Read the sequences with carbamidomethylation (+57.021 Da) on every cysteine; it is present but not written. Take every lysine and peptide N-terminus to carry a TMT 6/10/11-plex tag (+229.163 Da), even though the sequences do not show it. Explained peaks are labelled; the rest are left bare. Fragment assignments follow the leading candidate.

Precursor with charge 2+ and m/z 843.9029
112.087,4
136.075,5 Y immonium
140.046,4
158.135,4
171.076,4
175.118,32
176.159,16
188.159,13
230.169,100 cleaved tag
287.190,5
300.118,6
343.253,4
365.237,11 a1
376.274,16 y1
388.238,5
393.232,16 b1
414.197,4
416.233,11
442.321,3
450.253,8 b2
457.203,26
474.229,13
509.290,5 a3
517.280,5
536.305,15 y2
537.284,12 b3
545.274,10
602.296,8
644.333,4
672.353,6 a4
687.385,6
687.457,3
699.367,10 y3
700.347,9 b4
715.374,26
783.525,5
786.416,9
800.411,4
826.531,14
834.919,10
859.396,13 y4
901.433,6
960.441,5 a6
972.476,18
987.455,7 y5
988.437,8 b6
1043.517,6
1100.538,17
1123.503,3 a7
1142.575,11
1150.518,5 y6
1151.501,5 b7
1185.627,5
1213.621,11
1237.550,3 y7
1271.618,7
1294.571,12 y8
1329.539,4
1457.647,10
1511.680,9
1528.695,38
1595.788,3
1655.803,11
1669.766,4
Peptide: YGSYQCYCK, confident, 99%
Elemental formula: C69[13C]8H113N15[15N]2O21S2; Intensity explained: 40%; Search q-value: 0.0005; From protein: EGF-like domain-containing protein (NEMVEDRAFT_v1g182469, A7RVN4); Protein positions: 330-338; Protein's organism: Nematostella vectensis

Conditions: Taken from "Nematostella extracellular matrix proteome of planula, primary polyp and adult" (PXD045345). Sample origin: Nematostella vectensis. Experimental condition: material: decellularized mesoglea (extracellular matrix). The protease here was trypsin. Measured on Q Exactive.